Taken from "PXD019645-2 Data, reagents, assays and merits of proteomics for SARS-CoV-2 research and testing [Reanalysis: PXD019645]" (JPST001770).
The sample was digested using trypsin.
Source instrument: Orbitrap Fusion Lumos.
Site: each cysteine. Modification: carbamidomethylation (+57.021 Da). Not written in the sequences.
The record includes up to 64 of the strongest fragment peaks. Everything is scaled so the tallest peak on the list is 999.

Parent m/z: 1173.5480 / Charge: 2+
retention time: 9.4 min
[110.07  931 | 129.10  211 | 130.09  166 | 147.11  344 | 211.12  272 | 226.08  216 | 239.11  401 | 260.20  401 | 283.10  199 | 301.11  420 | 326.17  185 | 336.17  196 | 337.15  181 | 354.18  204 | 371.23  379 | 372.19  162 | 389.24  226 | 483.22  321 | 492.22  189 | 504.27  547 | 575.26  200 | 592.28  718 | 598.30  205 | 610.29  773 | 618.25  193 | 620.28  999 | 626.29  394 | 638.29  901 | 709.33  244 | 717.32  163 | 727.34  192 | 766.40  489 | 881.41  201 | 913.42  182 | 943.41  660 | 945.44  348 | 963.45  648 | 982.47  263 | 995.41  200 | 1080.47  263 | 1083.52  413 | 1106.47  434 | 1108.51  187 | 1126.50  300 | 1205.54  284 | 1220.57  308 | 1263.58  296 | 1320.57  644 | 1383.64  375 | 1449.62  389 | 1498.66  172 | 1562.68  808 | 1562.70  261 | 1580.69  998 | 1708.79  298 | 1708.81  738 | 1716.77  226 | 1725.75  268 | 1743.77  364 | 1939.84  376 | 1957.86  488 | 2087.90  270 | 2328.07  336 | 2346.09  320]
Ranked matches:
#1 ENGVTHPIDYHTTDYVDEIK, 99%
Modifications: none
Molecular formula: C103H152N26O37
Calculated mass: 2345.0812 Da
Precursor mass error: +0.1 ppm
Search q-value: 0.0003
Precursor neutral mass: 2345.081 Da
Explained peaks:
b6-H2O+ 620.28
b14+ 1580.69
imm H 110.07
b6+ 638.29
b14-H2O+ 1562.68
a6+ 610.29
y14+ 1708.81
b9+ 963.45
y4+ 504.27
y6+ 766.40
b17+ 1957.86
b3+ 301.11
y9+ 1083.52
internal-TH 239.11
y2+ 260.20
internal-PIDYH 626.29
y3-H2O+ 371.23
b17-H2O+ 1939.84
y11+ 1383.64
b15+ 1743.77
b9-H2O+ 945.44
y1+ 147.11
b5-H2O+ 483.22
precursor+ 2346.09
y10+ 1220.57
b10+ 1126.50
b11+ 1263.58
internal-TH-CO 211.12
b15-H2O+ 1725.75
y8+ 982.47
y3+ 389.24
b2-H2O+ 226.08
y1-H2O+ 129.10
y7+ 881.41
b3-H2O+ 283.10
internal-THP 336.17
internal-PIDYHT 727.34
b10-H2O+ 1108.51
internal-PID 326.17
y12+ 1498.66
y1-NH3+ 130.09
b7-H2O+ 717.32
internal-NGVT 372.19